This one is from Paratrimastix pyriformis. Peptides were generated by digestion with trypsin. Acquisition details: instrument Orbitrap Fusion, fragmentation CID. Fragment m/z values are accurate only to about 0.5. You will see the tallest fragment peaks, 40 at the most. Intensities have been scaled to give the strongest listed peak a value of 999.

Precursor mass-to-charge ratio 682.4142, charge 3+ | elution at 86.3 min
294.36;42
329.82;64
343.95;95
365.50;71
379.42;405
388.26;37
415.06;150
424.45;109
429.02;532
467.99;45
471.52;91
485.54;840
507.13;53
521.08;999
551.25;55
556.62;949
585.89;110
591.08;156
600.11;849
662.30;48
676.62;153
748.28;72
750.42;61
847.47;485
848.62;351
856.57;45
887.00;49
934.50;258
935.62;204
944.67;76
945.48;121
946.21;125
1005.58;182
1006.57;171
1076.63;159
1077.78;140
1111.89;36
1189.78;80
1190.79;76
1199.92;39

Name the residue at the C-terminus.
Arginine, written R.

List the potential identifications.
1. (tmt)-K(tmt)VAVLAASPAQYGGVR (prob. 99%)

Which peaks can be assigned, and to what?
b1++ = 294.36, b2++ = 343.95, b3++ = 379.42, y4 = 388.26, y8++ = 424.45, b4++ = 429.02, y9++ = 467.99, b5++ = 485.54, b6++ = 521.08, y5 = 551.25, b7++ = 556.62, b8-H2O++ = 591.08, b8++ = 600.11, y6-NH3 = 662.30, precursor-H2O+++ = 676.62, b11++ = 748.28, y7 = 750.42, y8 = 847.47, b4 = 856.57, y9 = 934.50, y10 = 1005.58, y11 = 1076.63, b7 = 1111.89, y12 = 1189.78, y12 13C = 1190.79

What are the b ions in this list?
b1, b2, b3, b4, b5, b6, b7, b8 and b11.

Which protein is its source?
NADPH-dependent oxidoreductase (PAPYR_896, A0ABQ8UXJ1), residues 117 to 132.

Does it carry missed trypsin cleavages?
1, located after K1.